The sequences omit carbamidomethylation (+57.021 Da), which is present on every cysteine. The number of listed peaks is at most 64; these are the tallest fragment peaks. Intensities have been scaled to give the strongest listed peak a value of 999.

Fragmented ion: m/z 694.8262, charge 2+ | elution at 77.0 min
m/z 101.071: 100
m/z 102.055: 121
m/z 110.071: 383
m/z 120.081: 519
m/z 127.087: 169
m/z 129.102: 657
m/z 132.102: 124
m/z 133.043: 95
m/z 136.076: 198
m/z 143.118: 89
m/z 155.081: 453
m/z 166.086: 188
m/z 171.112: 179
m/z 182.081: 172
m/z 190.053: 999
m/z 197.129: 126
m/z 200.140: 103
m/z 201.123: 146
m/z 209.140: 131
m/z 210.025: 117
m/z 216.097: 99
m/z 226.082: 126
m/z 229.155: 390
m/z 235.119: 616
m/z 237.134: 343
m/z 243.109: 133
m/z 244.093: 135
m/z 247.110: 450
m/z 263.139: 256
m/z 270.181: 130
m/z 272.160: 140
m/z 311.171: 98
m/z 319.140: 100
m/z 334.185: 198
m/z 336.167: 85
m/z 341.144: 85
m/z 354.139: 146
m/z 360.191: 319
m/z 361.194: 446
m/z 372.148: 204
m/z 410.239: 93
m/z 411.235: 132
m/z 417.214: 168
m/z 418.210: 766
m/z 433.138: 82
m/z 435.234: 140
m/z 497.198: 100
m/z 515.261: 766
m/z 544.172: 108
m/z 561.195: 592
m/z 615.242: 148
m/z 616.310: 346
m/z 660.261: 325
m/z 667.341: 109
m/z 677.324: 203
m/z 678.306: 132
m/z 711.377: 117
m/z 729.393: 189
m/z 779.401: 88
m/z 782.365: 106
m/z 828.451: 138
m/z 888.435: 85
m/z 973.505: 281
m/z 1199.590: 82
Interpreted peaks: 101.07 (immonium Q) | 102.06 (immonium E) | 110.07 (immonium H) | 136.08 (immonium Y) | 182.08 (y1) | 190.05 (b1) | 263.14 (y2-H2O) | 334.19 (internal PHV) | 336.17 (internal TPH) | 354.14 (internal ENQ-H2O) | 372.15 (internal ENQ) | 418.21 (y3) | 433.14 (b3) | 435.23 (internal TPHV) | 497.20 (b4-CH4SO) | 515.26 (y4) | 544.17 (b4-NH3) | 561.20 (b4) | 616.31 (y5) | 660.26 (b5) | 711.38 (y6-H2O) | 729.39 (y6) | 828.45 (y7) | 1199.59 (y10)
Peptide: [Acetyl]-M[Oxidation]ENQVLTPHVY (prob. 0.99)
Modifications: acetylation on the N-terminus and oxidation on M1 | Elemental formula: C61H93N15O20S | Monoisotopic mass: 1387.6442 Da | Share of listed intensity explained: 45% | Cleavages seen: 8 of 10 | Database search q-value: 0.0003 | Source protein: Very-long-chain (3R)-3-hydroxyacyl-CoA dehydratase 3 (HACD3, Q9P035) | Location: 1-11 | Taxon: Homo sapiens | Neutral mass: 1387.638 Da | Order not fixed by the main ion series: E2-N3, H9-V10

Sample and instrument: Sample: Homo sapiens. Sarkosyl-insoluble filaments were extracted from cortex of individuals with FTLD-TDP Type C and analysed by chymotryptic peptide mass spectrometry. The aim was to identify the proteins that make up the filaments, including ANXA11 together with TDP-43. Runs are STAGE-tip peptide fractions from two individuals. Recorded for this sample: material: prefrontal cortex, sarkosyl-insoluble filament extract; clinical group: FTLD-TDP type C; extract: sarkosyl-insoluble, chymotrypsin digest; fraction: 2. Protein digestion was performed with chymotrypsin. Instrument: Q Exactive Plus; fragmentation: HCD.